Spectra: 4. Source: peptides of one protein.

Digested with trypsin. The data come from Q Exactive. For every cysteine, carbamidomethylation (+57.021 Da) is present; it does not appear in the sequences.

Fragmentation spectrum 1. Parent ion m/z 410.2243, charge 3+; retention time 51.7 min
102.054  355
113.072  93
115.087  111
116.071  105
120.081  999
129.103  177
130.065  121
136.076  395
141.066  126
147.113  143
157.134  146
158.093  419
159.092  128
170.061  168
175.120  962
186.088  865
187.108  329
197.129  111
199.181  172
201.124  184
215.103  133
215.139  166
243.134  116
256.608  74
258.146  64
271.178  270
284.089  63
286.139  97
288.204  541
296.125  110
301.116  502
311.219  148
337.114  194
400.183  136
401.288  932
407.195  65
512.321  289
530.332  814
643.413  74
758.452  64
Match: NADVADIEIIR (99%)
Fragment annotation: y1 = 175.120, y2 = 288.204, y3 = 401.288, y4 = 530.332, y5 = 643.413, b2 = 186.088, b3 = 301.116, b4 = 400.183, y2-NH3 = 271.178, y4-H2O = 512.321, b3-NH3 = 284.089, a2 = 158.093, int DV-CO = 187.108, int DV = 215.103, int IE-CO = 215.139, int IE = 243.134, int ADV = 286.139, imm E = 102.054

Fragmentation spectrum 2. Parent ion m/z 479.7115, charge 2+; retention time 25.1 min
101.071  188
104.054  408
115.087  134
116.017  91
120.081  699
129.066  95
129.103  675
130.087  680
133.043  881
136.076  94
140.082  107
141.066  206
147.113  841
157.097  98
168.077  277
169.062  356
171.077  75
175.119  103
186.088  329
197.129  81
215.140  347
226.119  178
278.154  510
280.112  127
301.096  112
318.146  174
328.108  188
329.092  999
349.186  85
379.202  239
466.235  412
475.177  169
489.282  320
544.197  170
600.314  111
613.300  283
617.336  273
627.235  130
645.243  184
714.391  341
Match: QGCFSTMK (99%)
Fragment annotation: y1 = 147.113, y2 = 278.154, y3 = 379.202, y4 = 466.235, y5 = 613.300, b2 = 186.088, y1-H2O = 129.103, y1-NH3 = 130.087, b2-H2O = 168.077, b2-NH3 = 169.062, b3-H2O = 328.108, b3-NH3 = 329.092, b4-H2O = 475.177, a1 = 101.071, imm M = 104.054, imm F = 120.081, imm C(cam) = 133.043

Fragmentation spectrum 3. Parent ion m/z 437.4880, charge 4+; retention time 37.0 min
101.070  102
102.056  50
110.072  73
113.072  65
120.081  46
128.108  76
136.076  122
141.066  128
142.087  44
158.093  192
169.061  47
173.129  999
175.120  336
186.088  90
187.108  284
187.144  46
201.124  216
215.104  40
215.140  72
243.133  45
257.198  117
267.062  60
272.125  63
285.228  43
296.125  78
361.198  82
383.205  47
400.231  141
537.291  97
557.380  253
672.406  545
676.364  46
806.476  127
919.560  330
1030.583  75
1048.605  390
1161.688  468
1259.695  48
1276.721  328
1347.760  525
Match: NADVADIEIIRHPQR (99%)
Fragment annotation: y1 = 175.120, y3 = 400.231, y4 = 537.291, y6 = 806.476, y7 = 919.560, y8 = 1048.605, y9 = 1161.688, y10 = 1276.721, y11 = 1347.760, b2 = 186.088, y3-NH3 = 383.205, y5-NH3 = 676.364, y10-NH3 = 1259.695, b2-NH3 = 169.061, a2 = 158.093, int DV-CO = 187.108, int DV = 215.104, int IE-CO = 215.140, int IE = 243.133, imm Q = 101.070, imm E = 102.056, imm H = 110.072

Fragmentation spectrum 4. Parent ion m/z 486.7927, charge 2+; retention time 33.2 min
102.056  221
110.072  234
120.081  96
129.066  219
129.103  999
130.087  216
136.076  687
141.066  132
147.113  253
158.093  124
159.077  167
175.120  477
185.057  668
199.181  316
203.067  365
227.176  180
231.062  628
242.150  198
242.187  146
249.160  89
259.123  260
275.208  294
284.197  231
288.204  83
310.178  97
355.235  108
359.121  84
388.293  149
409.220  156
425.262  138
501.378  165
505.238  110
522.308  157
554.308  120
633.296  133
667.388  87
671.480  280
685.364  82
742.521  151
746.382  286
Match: DDAGLLLKK (99%)
Fragment annotation: y1 = 147.113, y2 = 275.208, y3 = 388.293, y4 = 501.378, y6 = 671.480, y7 = 742.521, b2 = 231.062, b4 = 359.121, y1-H2O = 129.103, y1-NH3 = 130.087, a2 = 203.067, int AGL = 242.150, int GLL = 284.197, int AGLL = 355.235

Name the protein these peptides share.
Small ribosomal subunit protein uS3 (rpsC, A0AA87NNQ9, Treponema medium).

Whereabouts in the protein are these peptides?
NADVADIEIIR (51-61), NADVADIEIIRHPQR (51-65), QGCFSTMK (138-145), DDAGLLLKK (216-224).

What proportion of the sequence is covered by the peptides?
Sequence coverage: 32/246 residues, 13%.